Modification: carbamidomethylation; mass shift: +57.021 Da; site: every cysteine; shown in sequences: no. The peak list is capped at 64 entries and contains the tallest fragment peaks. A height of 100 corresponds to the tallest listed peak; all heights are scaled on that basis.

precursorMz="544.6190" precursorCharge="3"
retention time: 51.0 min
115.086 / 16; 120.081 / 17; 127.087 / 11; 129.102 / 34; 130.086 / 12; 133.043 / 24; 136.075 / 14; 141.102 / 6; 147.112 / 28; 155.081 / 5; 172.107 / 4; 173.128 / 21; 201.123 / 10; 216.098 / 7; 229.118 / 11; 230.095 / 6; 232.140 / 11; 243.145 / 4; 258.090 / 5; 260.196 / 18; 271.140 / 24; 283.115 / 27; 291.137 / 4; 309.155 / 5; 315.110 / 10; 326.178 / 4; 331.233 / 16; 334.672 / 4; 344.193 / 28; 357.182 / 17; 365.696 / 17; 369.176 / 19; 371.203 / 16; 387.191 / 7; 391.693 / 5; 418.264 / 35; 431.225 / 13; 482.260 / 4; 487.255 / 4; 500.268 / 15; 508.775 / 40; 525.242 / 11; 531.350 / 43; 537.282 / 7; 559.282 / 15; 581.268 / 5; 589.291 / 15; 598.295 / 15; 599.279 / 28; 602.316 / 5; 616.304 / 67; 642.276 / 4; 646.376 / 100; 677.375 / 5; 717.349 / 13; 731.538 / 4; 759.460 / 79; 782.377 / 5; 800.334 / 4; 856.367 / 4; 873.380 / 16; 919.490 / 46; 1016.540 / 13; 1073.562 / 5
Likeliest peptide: TK(gg)SQGPCLDISALK
Confidence in the match: 99%
PTMs: a diglycine remnant of ubiquitin on K2
Elemental formula: C68H118N20O24S
Calculated monoisotopic mass: 1630.8349 Da
Matched intensity: 73%
Bonds covered: 12 of 13
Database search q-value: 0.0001
Source protein: Formin-like protein 1 (Fmnl1, Q9JL26)
Location: 678-691
Organism: Mus musculus
Interpreted peaks: 127.087 = internal GP-CO, 129.102 = y1-H2O, 130.086 = y1-NH3, 133.043 = imm(C(cam)), 147.112 = y1, 155.081 = internal GP, 201.123 = y4-NH3 2+, 216.098 = internal SQ, 229.118 = internal LD, 230.095 = internal PC-CO, 258.090 = internal PC, 260.196 = y2, 271.140 = b4-H2O 2+, 315.110 = internal GPC, 326.178 = b2-H2O, 331.233 = y3, 344.193 = b2, 357.182 = b6 2+, 418.264 = y4, 431.225 = b3, 508.775 = y9 2+, 531.350 = y5, 537.282 = y10 2+, 559.282 = b4, 598.295 = b5-H2O, 599.279 = b5-NH3, 616.304 = b5, 646.376 = y6, 759.460 = y7, 856.367 = b7-NH3, 873.380 = b7, 919.490 = y8, 1016.540 = y9, 1073.562 = y10

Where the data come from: In terms of species, the sample is from Mus musculus. The sample: material: macrophages; treatment: lipopolysaccharide; extract: K-ε-GG ubiquitin remnant peptide enrichment. Proteins were digested with trypsin. The peptide ions were fragmented by HCD; the mass spectrometer was Q Exactive.